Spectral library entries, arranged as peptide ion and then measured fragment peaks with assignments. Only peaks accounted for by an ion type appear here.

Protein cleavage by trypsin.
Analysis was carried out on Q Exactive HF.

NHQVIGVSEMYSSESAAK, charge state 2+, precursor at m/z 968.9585
252.108 <100> b2+ | 380.166 <62> b3+ | 479.235 <51> b4+
1345.591 <40> y13+ | 235.082 <35> b2-NH3+ | 1458.672 <30> y14+
1189.498 <25> y11+ | 363.140 <23> b3-NH3+ | 462.209 <20> b4-NH3+
1557.747 <16> y15+ | 679.325 <15> y7+ | 376.218 <14> y4+
748.407 <11> b7+ | 362.157 <10> b3-H2O+ | 973.430 <9> y9+
842.385 <9> y8+ | 147.112 <9> y1+ | 110.071 <8> imm(H)
129.102 <8> y1-H2O+ | 1288.573 <7> y12+ | 575.291 <7> b5-NH3+
1685.790 <7> y16+ | 649.343 <7> b6+ | 218.149 <7> y2+
1668.771 <6> y16-NH3+ | 960.436 <6> precursor-NH3++ | 266.124 <6> HQ internal
451.238 <6> a4+ | 224.114 <5> a2+ | 505.256 <5> y5+
1102.466 <5> y10+ | 136.075 <4> imm(Y) | 200.138 <4> y2-H2O+
1327.569 <4> y13-H2O+ | 632.313 <4> b6-NH3+ | 130.085 <4> y1-NH3+
911.927 <4> y17++ | 289.185 <3> y3+ | 365.191 <3> HQV internal
Match confidence: high, 99%

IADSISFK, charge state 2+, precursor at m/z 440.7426
767.390 <100> y7+ | 129.102 <87> y1-H2O+ | 147.112 <73> y1+
157.133 <68> a2+ | 696.354 <67> y6+ | 381.212 <60> y3+
294.180 <59> y2+ | 130.086 <42> y1-NH3+ | 120.080 <37> imm(F)
581.328 <29> y5+ | 185.128 <27> b2+ | 274.101 <12> ADS internal
298.139 <12> DSI-H2O internal | 494.292 <11> y4+ | 201.122 <11> SI internal
403.178 <10> DSIS internal | 276.169 <9> y2-H2O+ | 173.128 <8> SI-CO internal
203.065 <7> DS internal | 749.375 <6> y7-H2O+ | 369.176 <5> b4-H2O+
678.337 <5> y6-H2O+ | 288.155 <5> SIS internal | 316.148 <5> DSI internal
Match confidence: high, 99%

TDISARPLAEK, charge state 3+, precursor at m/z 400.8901
129.102 <100> y1-H2O+ | 147.112 <85> y1+ | 436.252 <80> y8++
871.496 <69> y8+ | 130.086 <68> y1-NH3+ | 189.086 <67> a2+
217.081 <61> b2+ | 492.795 <53> y9++ | 258.143 <41> y2-H2O+
102.055 <25> imm(E) | 550.306 <25> y10++ | 557.323 <20> y5+
784.456 <18> y7+ | 315.175 <16> SAR internal | 854.472 <14> b8+
276.155 <13> y2+ | 347.190 <13> y3+ | 925.504 <12> b9+
Match confidence: high, 99%